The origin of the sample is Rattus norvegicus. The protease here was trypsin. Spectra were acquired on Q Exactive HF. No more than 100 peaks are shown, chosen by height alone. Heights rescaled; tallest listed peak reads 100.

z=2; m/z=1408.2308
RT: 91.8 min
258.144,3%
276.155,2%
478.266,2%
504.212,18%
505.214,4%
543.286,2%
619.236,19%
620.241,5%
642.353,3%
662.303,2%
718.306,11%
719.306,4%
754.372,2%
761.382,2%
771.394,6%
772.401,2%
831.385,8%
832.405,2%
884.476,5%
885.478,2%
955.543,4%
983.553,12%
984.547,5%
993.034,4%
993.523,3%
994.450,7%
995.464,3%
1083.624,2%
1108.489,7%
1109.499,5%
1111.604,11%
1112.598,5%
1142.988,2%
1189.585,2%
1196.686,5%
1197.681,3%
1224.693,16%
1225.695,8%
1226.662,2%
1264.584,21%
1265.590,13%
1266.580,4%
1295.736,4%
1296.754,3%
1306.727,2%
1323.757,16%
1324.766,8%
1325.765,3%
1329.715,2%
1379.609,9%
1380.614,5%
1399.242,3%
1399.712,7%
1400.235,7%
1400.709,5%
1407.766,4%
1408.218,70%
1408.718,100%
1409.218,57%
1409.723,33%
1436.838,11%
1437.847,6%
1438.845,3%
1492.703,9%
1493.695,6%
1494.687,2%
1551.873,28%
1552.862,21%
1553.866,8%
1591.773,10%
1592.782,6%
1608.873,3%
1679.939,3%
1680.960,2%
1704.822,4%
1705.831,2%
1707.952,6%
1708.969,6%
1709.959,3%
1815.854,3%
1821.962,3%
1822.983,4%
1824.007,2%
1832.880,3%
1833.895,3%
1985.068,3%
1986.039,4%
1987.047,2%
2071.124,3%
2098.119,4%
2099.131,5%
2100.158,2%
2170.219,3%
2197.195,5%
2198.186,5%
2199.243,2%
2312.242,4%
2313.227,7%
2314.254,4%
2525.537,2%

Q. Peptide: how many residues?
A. 24 amino acid residues.

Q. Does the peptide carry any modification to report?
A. Yes, it carries N-ethylmaleimide on C22.

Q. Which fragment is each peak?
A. 276.16: y2, 504.21: y3, 619.24: y4, 718.31: y5, 831.39: y6, 994.45: y7, 1108.49: y8, 1264.58: y10, 1379.61: y11, 1492.70: y12, 1591.77: y13, 1704.82: y14, 1832.88: y15, 543.29: b5, 642.35: b6, 771.39: b7, 884.48: b8, 983.55: b9, 1111.60: b10, 1224.69: b11, 1323.76: b12, 1436.84: b13, 1551.87: b14, 1608.87: b15, 1707.95: b16, 1985.07: b18, 993.03: b18(2+), 2098.12: b19, 2197.20: b20, 2312.24: b21, 258.14: y2-H2O, 1815.85: y15-NH3, 754.37: b7-NH3, 1306.73: b12-NH3, 1196.69: a11, 1399.24: precursor-H2O(2+), 1399.71: precursor-NH3(2+), 1408.22: precursor(2+), 505.21: y3+i, 620.24: y4+i, 719.31: y5+i, 772.40: b7+i, 885.48: b8+i, 1109.50: y8+i, 1112.60: b10+i, 1197.68: a11+i, 1225.70: b11+i, 1265.59: y10+i, 1324.77: b12+i, 1325.77: b12+2i, 1380.61: y11+i, 1408.72: precursor(2+)+i, 1409.22: precursor(2+)+2i, 1409.72: precursor(2+)+3i, 1437.85: b13+i, 1438.85: b13+2i, 1493.70: y12+i, 1494.69: y12+2i, 1592.78: y13+i, 1705.83: y14+i, 1708.97: b16+i, 1709.96: b16+2i, 1833.90: y15+i, 2099.13: b19+i, 2198.19: b20+i, 2313.23: b21+i

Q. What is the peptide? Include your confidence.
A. IGRSEVELVQIVIDGVNYLVDC[+125.0477]EK
Probability: 99%